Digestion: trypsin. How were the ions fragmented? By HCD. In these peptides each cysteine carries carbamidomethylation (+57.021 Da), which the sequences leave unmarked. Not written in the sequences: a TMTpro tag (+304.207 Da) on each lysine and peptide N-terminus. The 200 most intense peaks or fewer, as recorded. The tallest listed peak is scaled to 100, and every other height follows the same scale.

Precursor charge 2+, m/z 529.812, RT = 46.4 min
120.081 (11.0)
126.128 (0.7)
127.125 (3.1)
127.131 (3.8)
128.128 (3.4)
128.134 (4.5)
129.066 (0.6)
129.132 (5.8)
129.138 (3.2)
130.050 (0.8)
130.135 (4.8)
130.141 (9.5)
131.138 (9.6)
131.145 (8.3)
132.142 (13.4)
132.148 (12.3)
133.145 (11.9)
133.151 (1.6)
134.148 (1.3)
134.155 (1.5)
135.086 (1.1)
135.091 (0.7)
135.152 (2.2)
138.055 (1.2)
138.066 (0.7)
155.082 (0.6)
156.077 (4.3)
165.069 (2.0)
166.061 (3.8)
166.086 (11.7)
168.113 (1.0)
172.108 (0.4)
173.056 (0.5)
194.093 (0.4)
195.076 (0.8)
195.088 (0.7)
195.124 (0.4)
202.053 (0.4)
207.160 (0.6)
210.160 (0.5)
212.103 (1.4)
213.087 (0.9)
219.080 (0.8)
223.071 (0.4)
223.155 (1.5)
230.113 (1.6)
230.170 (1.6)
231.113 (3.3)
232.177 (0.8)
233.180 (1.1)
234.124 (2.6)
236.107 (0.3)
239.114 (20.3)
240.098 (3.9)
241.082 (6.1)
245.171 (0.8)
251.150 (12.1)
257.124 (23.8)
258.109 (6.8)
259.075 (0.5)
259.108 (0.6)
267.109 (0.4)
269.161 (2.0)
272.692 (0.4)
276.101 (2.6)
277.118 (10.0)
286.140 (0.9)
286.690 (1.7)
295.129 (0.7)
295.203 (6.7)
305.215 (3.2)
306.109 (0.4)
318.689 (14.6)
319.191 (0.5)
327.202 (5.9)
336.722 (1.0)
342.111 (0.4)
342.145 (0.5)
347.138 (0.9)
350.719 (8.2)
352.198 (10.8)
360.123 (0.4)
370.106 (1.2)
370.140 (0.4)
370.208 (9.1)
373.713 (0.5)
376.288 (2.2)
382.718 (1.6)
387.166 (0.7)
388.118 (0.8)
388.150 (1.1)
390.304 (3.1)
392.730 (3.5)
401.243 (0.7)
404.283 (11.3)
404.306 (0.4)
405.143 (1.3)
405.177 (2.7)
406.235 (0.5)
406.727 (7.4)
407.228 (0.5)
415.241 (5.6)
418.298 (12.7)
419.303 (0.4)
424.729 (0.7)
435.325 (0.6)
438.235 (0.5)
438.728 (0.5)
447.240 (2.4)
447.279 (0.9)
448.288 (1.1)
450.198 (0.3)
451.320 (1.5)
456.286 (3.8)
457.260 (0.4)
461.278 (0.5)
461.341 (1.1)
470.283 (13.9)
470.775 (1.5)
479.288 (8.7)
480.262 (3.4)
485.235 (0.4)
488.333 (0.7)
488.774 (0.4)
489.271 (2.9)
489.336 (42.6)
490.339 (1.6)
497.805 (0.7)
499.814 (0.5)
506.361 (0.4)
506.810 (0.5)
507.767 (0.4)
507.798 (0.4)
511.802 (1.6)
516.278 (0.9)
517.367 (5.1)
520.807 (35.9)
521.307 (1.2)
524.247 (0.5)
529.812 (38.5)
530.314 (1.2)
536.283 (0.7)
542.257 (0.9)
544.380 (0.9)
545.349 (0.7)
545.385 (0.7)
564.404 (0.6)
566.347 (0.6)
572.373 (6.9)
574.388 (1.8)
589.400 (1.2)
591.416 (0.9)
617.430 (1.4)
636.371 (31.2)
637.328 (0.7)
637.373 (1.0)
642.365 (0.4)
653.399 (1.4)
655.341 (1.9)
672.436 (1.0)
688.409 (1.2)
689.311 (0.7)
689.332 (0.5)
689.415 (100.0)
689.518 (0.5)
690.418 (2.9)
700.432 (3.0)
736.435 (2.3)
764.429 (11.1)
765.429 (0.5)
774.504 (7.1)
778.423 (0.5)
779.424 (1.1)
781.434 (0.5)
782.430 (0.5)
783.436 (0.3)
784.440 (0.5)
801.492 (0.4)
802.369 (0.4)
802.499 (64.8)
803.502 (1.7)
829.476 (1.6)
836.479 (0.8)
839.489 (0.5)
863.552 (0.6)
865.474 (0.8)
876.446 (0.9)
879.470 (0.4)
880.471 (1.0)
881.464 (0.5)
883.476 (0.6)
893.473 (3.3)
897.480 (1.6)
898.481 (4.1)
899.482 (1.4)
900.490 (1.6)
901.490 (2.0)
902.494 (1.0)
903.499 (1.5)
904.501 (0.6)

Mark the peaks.
257.124,y2+
370.208,y3+
485.235,y4+
542.257,y5+
655.341,y6+
404.283,b1+
517.367,b2+
574.388,b3+
689.415,b4+
802.499,b5+
470.283,b6++
239.114,y2-H2O+
352.198,y3-H2O+
524.247,y5-H2O+
637.328,y6-H2O+
461.278,b6-H2O++
376.288,a1+
774.504,a5+
520.807,precursor-H2O++
529.812,precursor++
173.056,int GD
223.155,int IH-CO
251.150,int IH
286.140,int LGD
305.215,tag ion
126.128,tag reporter
127.125,tag reporter
127.131,tag reporter
128.128,tag reporter
128.134,tag reporter
129.132,tag reporter
129.138,tag reporter
130.135,tag reporter
130.141,tag reporter
131.138,tag reporter
131.145,tag reporter
132.142,tag reporter
132.148,tag reporter
133.145,tag reporter
133.151,tag reporter
134.148,tag reporter
134.155,tag reporter
135.152,tag reporter
521.307,precursor-H2O++ M+1
530.314,precursor++ M+1
690.418,b4+ M+1
803.502,b5+ M+1

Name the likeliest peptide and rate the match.
1) VLGDIHT (almost certain)

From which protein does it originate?
Ganglioside-induced differentiation-associated protein 1-like 1 (Gdap1l1, Q8VE33), residues 317 to 323.